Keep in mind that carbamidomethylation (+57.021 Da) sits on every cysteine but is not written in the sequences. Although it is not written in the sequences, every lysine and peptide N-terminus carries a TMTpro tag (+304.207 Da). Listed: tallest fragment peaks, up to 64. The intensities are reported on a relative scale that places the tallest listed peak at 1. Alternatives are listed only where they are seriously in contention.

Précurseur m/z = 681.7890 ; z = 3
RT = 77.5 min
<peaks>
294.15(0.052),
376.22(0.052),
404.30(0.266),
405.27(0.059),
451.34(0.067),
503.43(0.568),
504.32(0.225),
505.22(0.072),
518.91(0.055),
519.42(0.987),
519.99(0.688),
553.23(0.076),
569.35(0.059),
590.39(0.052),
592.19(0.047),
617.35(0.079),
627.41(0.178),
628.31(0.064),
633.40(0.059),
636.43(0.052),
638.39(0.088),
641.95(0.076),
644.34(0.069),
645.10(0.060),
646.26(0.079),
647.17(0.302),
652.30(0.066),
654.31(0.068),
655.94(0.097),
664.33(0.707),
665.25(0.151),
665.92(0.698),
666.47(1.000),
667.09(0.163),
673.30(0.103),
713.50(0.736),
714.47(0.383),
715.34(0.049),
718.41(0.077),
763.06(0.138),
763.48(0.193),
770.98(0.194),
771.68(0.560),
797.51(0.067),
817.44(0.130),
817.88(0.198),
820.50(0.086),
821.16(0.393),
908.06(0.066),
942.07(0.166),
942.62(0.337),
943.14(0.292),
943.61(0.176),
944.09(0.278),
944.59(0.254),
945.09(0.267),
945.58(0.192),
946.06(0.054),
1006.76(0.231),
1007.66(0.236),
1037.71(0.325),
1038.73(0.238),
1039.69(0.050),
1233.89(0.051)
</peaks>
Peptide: VVPLPPVPGKK
Assignment confidence: 99%
Runners-up: -
Error: +0.7 ppm
Backbone bonds with an ion: 7 of 10
Source protein: non-specific serine/threonine protein kinase (KY5_4862, A0A291QDJ8)
Position in protein: 298-308
Observed mass: 2042.345 Da
Stretches of unproven order: P3-L4, P8-K10
Peaks accounted for: 519.42 -> y4++, 713.50 -> b4, 665.92 -> y7++, 503.43 -> b2, 714.47 -> b4 isotope, 1037.71 -> y4, 404.30 -> b1, 1038.73 -> y4 isotope, 1006.76 -> b7, 504.32 -> b2 isotope, 770.98 -> y9++, 820.50 -> y10++, 617.35 -> y6++, 451.34 -> y1, 797.51 -> b10++, 405.27 -> b1 isotope, 569.35 -> y5++, 376.22 -> a1, 1233.89 -> y6

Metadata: The sample originates from Streptomyces formicae. Experimental condition: material: whole-cell biomass; medium: SFM agar; time: 5 days growth. Protein cleavage by trypsin. Data were collected with CID fragmentation on Orbitrap Eclipse. Fragments were measured at unit resolution, so match them within 0.5 m/z.